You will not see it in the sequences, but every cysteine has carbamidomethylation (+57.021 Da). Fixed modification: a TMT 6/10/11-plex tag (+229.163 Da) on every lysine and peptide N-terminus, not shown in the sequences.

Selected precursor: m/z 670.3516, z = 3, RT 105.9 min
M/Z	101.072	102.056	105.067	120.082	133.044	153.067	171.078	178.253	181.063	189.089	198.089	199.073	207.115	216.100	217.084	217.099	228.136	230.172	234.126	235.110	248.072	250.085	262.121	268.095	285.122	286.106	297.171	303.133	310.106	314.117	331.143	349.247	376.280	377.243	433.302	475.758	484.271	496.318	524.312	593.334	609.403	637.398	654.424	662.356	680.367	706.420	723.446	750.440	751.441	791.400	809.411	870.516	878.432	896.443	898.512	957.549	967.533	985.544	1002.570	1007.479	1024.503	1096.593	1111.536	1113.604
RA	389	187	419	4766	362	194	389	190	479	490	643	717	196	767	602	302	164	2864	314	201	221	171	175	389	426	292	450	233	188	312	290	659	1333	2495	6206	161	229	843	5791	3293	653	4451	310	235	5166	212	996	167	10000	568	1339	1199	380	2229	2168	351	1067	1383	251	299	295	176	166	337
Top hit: FFLNFSQSESCGK
Assignment confidence: confident
Precursor mass error: +9.9 ppm; Backbone bonds with an ion: 12 of 12; Precursor neutral mass: 2008.033 Da
Labelled peaks: y1 (376.280), y2 (433.302), y3 (593.334), y3++ (297.171), y4 (680.367), y5 (809.411), y6 (896.443), y7 (1024.503), y8 (1111.536), b1 (377.243), b2 (524.312), b3 (637.398), b4 (751.441), b5 (898.512), b6 (985.544), b7 (1113.604), y4-H2O (662.356), y5-H2O (791.400), y6-H2O (878.432), y7-NH3 (1007.479), b6-H2O (967.533), a1 (349.247), a2 (496.318), a3 (609.403), a4 (723.446), a5 (870.516), a6 (957.549), internal SE-CO (189.089), internal SQ-H2O (198.089), internal SE-H2O (199.073), internal FS-CO (207.115), internal SQ (216.100), internal SE (217.084), internal FS-H2O (217.099), internal LN (228.136), internal NF-CO (234.126), internal FS (235.110), internal SC (248.072), internal NF (262.121), internal SQS-H2O (285.122), internal SQS (303.133), imm. Q (101.072), imm. E (102.056), imm. F (120.082), imm. C(cam) (133.044), intact tag (230.172)

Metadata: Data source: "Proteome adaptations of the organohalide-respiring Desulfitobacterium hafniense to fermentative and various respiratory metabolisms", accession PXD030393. Sample origin: Desulfitobacterium hafniense DCB-2. Recorded for this sample: strain: DCB-2; material: cells; extract: OFF-Gel peptide fraction; fraction: 07. Digest: trypsin. The fragmentation method was HCD, and the measurements were made on Orbitrap Fusion Lumos.